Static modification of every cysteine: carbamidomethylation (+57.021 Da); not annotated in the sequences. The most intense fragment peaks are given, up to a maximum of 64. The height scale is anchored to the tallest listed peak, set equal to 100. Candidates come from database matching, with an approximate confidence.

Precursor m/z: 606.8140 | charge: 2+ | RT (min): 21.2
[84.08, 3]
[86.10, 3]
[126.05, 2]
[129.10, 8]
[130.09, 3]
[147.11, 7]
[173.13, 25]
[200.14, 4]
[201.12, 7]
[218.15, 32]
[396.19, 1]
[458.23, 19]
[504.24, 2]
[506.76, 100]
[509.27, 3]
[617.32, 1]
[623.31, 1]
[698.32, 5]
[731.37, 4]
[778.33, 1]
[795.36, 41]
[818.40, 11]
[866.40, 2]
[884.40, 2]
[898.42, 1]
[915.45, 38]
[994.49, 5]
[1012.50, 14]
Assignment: SLPPSNLNGDAK (firm)
PTMs: none
Molecular formula: C51H85N15O19
Precursor mass error: -1.0 ppm
Bonds covered: 8 of 11
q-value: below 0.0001
Precursor neutral mass: 1211.613 Da
Assignments: imm. K-NH3 (84.08), imm. L/I (86.10), y(1)-H2O (129.10), y(1)-NH3 (130.09), y(1) (147.11), a(2) (173.13), y(2)-H2O (200.14), b(2) (201.12), y(2) (218.15), internal-PPSN (396.19), y(9)²⁺ (458.23), y(5) (504.24), y(10)²⁺ (506.76), internal-PPSNL (509.27), y(6) (617.32), internal-PPSNLN (623.31), y(7) (731.37), y(8) (818.40), y(9)-NH3 (898.42), y(9) (915.45), y(10)-H2O (994.49), y(10) (1012.50)

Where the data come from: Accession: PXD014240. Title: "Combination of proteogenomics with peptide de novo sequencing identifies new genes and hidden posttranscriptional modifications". This one is from Sordaria macrospora. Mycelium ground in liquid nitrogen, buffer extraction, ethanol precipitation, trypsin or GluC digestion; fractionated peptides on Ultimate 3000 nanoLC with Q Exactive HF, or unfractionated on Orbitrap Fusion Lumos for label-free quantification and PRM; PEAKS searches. Experimental condition: strain: R19027 (wild type); genotype: wild type; genome: PRJNA391581; material: mycelium; time: 7 days; medium: BMM liquid medium; method: trypsin digestion, pH 8. Protease: trypsin.